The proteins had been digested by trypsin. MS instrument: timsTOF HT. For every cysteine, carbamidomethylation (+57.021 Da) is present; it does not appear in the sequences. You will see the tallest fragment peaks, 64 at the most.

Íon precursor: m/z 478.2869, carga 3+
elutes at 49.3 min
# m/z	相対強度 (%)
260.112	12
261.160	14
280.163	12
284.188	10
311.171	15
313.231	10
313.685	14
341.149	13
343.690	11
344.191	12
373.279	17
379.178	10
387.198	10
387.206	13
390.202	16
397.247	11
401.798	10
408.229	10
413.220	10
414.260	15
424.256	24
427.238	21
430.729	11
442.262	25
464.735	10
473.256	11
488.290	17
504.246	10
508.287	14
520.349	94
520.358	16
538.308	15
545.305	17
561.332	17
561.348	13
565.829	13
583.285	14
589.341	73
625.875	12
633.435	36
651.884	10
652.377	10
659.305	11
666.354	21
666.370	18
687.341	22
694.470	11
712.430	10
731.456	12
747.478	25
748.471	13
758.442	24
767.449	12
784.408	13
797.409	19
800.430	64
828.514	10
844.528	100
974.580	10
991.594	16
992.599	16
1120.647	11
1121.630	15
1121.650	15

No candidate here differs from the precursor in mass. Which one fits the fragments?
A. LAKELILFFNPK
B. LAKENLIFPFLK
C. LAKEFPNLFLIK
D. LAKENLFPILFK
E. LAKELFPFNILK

Answer: C, LAKEFPNLFLIK.

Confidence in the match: high, 90%
Fragment assignments:
373.279 y3
520.349 y4
633.435 y5
747.478 y6
844.528 y7
991.594 y8
1120.647 y9
442.262 b4
589.341 b5
800.430 b7
414.260 y7-NH3²⁺
974.580 y8-NH3
651.884 y11-NH3²⁺
424.256 b4-H2O
261.160 int(LF)
488.290 int(NLFL)
992.599 y8 M+1
1121.650 y9 M+1